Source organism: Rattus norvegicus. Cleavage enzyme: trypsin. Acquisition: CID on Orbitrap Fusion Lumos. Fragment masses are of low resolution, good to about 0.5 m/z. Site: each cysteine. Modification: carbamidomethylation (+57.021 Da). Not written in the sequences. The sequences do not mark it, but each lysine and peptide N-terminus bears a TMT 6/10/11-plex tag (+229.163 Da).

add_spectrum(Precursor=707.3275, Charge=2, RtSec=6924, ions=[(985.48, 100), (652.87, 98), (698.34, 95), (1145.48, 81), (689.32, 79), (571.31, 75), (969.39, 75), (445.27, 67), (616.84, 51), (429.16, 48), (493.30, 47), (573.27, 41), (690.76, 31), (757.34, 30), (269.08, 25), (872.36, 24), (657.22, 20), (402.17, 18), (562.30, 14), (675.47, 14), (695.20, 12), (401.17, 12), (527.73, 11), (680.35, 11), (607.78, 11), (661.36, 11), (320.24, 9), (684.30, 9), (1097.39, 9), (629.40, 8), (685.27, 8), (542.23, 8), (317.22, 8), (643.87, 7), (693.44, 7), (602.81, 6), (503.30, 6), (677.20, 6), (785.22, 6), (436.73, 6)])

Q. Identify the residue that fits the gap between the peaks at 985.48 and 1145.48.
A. They sit 160.00 apart, and that matches cysteine (C) with carbamidomethylation (residue mass 160.03).

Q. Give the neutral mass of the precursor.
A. The expression (m/z − 1.00728) × 2 evaluates to 1412.640 Da.

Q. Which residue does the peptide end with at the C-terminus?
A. Tyrosine, written Y.

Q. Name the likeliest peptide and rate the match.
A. SQPSQDLCSY (99%)

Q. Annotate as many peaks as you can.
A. y2+ 269.08; y3+ 429.16; y5+ 657.22; y6+ 785.22; y8+ 969.39; y9+ 1097.39; b1+ 317.22; b2+ 445.27; b4+ 629.40; b5+ 757.34; b7+ 985.48; b8+ 1145.48; y7+ or b6+ 872.36; p-H2O++ 698.34

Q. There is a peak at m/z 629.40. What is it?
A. m/z 629.40: b4+, the first 4 residues (SQPS), charge 1+.

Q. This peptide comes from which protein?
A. RCG57450 (rCG_57450, A6JH59), residues 619 to 628; it is shared, with other genes numbering 1.

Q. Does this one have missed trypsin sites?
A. There are none.

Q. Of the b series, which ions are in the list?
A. b1, b2, b4, b5, b7 and b8.